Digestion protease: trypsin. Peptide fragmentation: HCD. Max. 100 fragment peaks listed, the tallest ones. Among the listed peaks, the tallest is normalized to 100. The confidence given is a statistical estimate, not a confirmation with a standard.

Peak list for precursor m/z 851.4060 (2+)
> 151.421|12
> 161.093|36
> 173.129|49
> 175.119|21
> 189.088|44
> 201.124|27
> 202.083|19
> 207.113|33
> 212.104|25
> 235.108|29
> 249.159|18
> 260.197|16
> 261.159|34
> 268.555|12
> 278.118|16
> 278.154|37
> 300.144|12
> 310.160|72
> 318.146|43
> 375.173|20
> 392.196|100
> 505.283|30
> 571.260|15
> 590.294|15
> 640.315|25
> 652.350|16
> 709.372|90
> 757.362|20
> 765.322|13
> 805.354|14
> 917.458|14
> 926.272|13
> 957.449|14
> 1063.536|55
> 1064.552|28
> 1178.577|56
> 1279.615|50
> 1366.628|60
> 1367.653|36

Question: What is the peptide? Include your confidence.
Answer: TSFSTDK(+226.08)GFINMK 90%

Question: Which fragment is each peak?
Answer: a2 = 161.09, b2 = 189.09, internal SF-CO = 207.11, internal SF = 235.11, internal FI = 261.16, y2 = 278.15, b3-H2O = 318.15, y3-NH3 = 375.17, y3 = 392.20, y4 = 505.28, internal TDK(+226.08) = 571.26, y9(2+) = 640.32, y5 = 652.35, y6 = 709.37, y11(2+) = 757.36, y7 = 1063.54, y8 = 1178.58, y9 = 1279.62, y10 = 1366.63

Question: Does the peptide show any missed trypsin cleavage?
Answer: There are none.